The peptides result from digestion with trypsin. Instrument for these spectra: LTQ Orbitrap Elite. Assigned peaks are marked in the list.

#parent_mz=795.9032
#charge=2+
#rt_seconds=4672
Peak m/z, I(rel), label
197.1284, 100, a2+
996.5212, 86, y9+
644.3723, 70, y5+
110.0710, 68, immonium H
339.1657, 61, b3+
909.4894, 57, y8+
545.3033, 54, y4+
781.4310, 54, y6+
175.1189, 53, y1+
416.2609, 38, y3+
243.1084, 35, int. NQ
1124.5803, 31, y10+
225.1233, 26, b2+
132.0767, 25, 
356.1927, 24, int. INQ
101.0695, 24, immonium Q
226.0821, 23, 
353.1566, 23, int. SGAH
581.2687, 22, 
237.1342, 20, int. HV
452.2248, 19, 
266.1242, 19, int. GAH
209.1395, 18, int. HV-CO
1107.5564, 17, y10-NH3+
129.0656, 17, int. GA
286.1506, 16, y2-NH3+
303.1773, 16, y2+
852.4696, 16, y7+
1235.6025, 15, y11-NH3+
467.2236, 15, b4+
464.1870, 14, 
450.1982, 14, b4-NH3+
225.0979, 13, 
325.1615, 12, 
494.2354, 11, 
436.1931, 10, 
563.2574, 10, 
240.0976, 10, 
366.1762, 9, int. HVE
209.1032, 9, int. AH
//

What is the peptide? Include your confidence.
{"(pyro)-QINQQSGAHVELQR": "near certain, 99%"}

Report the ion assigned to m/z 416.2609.
Peak at m/z 416.2609, assigned y3+: the last 3 residues (LQR), charge 1+.

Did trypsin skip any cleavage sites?
No, none.

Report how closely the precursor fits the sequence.
The computed m/z is 795.9028; the error is therefore +0.5 ppm.